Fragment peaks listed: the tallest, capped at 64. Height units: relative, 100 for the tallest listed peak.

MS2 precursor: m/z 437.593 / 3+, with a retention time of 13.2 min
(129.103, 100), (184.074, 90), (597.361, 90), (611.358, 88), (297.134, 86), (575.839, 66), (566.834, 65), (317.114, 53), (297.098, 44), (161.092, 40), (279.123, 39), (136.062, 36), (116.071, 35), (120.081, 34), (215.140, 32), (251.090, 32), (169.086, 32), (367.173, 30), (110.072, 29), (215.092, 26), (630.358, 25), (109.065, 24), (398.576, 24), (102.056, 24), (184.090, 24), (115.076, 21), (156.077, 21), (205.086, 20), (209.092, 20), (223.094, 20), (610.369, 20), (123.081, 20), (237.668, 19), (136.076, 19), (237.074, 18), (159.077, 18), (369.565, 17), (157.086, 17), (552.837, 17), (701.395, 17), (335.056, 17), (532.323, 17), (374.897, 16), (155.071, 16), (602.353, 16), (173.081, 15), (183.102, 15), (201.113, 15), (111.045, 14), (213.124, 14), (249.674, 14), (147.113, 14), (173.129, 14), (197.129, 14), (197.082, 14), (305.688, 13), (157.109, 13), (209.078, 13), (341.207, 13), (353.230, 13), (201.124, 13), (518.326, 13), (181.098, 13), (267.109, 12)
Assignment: RPVKEPRSLSAA
Estimated confidence: strong
Modified residues: none | Formula: C56H99N19O17 | Bond coverage: 5 of 11 | From protein: ProSAAS (Pcsk1n, Q9QXV0) | Position in protein: 35-46 | Residues the ladder does not order: R1-V3, K4-E5, P6-L9
Ion assignments:
(129.103, 100) none, (184.074, 90) none, (597.361, 90) none, (611.358, 88) b11 2+, (297.134, 86) none, (575.839, 66) b10 2+, (566.834, 65) b10-H2O 2+, (317.114, 53) none, (297.098, 44) none, (161.092, 40) y2, (279.123, 39) none, (136.062, 36) none, (116.071, 35) none, (120.081, 34) none, (215.140, 32) none, (251.090, 32) none, (169.086, 32) none, (367.173, 30) none, (110.072, 29) none, (215.092, 26) none, (630.358, 25) none, (109.065, 24) none, (398.576, 24) none, (102.056, 24) imm E, (184.090, 24) none, (115.076, 21) none, (156.077, 21) none, (205.086, 20) none, (209.092, 20) none, (223.094, 20) none, (610.369, 20) b5, (123.081, 20) none, (237.668, 19) none, (136.076, 19) none, (237.074, 18) none, (159.077, 18) none, (369.565, 17) none, (157.086, 17) none, (552.837, 17) none, (701.395, 17) y7, (335.056, 17) none, (532.323, 17) b9 2+, (374.897, 16) none, (155.071, 16) none, (602.353, 16) b11-H2O 2+, (173.081, 15) none, (183.102, 15) none, (201.113, 15) none, (111.045, 14) none, (213.124, 14) none, (249.674, 14) none, (147.113, 14) none, (173.129, 14) none, (197.129, 14) none, (197.082, 14) none, (305.688, 13) b5 2+, (157.109, 13) none, (209.078, 13) none, (341.207, 13) none, (353.230, 13) b3, (201.124, 13) none, (518.326, 13) none, (181.098, 13) none, (267.109, 12) none

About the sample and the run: Taxonomy: Mus musculus. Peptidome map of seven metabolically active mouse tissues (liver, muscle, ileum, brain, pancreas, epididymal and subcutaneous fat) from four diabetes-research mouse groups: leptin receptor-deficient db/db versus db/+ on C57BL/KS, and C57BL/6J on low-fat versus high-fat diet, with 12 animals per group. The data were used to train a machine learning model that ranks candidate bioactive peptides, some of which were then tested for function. Heat-stabilized tissue extracted with 0.5% acetic acid or 6 M urea, 10 kDa MWCO filtration, C8 StageTips, no reduction/alkylation; nano-LC C18 160 min gradient on Q Exactive/QE HF, top6 HCD DDA. Sample conditions: material: brain; strain: C57BL/KS; genotype: Lepr db/+; health: lean control; time: age 15 weeks. The workflow contained no protease digestion step. Tandem mass spectra were obtained by HCD.